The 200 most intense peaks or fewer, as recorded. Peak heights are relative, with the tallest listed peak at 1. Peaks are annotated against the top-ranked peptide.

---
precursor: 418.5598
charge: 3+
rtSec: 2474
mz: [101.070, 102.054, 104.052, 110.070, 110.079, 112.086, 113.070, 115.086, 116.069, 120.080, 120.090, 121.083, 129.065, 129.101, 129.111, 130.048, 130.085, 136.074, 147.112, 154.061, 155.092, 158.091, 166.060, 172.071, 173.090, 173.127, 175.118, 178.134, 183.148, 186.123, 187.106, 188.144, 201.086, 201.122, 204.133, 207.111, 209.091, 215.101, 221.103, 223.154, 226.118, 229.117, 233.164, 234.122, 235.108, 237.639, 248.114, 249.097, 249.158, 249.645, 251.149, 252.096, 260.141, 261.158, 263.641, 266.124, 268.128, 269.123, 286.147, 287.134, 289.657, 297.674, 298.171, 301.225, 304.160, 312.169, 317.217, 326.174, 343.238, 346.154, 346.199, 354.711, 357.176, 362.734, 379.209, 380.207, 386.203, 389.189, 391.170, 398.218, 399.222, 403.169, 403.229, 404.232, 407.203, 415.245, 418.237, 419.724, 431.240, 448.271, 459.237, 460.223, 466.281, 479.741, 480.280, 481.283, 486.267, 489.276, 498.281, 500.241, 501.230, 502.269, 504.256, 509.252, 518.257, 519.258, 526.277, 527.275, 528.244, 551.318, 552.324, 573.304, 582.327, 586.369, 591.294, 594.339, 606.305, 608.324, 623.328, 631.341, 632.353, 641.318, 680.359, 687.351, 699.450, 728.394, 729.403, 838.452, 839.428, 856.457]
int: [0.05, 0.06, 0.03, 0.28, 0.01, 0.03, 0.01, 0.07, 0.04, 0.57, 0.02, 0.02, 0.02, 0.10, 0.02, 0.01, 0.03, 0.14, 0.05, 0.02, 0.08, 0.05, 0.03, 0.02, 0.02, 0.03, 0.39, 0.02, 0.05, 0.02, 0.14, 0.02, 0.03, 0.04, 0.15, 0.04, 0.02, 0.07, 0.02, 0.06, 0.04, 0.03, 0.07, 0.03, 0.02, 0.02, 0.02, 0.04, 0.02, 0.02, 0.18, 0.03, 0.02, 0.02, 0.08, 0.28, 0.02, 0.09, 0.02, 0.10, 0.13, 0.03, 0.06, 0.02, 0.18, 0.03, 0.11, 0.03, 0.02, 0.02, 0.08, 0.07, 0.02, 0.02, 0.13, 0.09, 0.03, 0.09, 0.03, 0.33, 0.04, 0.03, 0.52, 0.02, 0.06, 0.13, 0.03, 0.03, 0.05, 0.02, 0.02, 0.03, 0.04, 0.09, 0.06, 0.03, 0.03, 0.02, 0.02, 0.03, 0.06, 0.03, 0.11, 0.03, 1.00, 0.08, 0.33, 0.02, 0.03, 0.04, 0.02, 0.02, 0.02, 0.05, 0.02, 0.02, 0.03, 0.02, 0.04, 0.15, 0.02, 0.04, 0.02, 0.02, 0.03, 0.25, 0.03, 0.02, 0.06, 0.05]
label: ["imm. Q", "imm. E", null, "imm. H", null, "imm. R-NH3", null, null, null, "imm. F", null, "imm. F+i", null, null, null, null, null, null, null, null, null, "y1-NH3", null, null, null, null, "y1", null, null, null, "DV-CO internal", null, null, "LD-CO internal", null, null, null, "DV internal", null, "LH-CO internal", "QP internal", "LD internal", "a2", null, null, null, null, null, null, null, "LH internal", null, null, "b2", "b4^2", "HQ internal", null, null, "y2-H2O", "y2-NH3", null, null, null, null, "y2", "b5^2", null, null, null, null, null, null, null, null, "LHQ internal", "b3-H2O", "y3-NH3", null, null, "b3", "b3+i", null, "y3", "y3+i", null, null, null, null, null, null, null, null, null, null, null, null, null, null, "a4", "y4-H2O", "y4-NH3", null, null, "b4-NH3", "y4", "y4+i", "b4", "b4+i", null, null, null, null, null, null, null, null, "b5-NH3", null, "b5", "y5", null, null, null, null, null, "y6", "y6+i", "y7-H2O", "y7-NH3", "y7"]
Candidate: FLHQPLDVER - almost certain
PTMs: none
Formula: C57H88N16O16
Calculated mass: 1252.6564 Da
Intensity explained: 65%
Bonds covered: 8 of 9
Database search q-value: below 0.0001
Protein match: Sarcalumenin/eps15 family protein (TGME49_231210, A0A125YPI0)
Organism: Toxoplasma gondii
Neutral mass: 1252.658 Da
Residues whose order the peaks leave open: F1-L2
Likely co-fragmented peptide: MKEIAEAYLGK, 3+, precursor 418.23. Ions: y1 147.112, y2 204.133, b2 260.141, y3 317.217, y4 480.280, b4 502.269, y5 551.318, b5 573.304, y6 680.359

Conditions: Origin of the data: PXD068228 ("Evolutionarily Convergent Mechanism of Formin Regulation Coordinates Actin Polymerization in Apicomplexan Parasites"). Taxonomy: Toxoplasma gondii ME49. The sample: strain: ME49; extract: in-gel tryptic digest. Protease used: trypsin. Data were collected on Orbitrap Eclipse.